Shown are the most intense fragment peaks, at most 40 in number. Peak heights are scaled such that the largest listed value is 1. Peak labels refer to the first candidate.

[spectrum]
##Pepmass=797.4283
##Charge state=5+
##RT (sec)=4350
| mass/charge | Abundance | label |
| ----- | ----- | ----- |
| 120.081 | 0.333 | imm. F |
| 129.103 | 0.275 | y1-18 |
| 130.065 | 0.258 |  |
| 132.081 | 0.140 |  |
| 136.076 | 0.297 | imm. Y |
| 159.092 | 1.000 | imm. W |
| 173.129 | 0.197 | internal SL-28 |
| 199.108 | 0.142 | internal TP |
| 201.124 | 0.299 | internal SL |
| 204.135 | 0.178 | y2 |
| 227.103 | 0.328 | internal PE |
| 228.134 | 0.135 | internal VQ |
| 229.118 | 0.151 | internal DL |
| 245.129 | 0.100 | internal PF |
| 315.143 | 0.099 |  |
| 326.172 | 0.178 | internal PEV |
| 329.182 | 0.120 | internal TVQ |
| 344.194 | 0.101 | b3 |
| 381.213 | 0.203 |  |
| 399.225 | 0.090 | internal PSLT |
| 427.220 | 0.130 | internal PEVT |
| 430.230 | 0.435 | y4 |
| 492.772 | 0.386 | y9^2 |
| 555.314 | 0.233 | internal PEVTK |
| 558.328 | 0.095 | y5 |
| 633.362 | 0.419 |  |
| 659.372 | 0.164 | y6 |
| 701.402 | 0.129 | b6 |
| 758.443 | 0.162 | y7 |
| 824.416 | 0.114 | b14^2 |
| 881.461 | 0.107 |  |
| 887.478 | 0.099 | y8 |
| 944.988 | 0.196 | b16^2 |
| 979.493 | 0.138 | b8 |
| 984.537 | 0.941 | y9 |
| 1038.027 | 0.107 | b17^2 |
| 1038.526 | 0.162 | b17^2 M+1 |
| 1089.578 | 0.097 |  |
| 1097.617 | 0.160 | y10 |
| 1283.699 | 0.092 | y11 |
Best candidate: KNTPFLYDLVM(ox)THALQWPSLTVQWLPEVTKPEGK - 90%
Mods: oxidation on M11
Calculated mass: 3982.0703 Da
Share of listed intensity explained: 85%
Bond coverage: 15 of 33
Protein match: Histone-binding protein RBBP7 (RBBP7, Q16576)
Protein's organism: Homo sapiens
Precursor neutral mass: 3982.105 Da
Stretches of unproven order: K1-T3, P4-L6, Y7-D8, L9-A14, L15-Q16, P18-Q23, P31-E32, G33-K34

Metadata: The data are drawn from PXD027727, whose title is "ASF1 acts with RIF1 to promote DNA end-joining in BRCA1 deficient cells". Species sampled: Homo sapiens. Cleavage enzyme: trypsin. These are HCD spectra acquired on Q Exactive HF.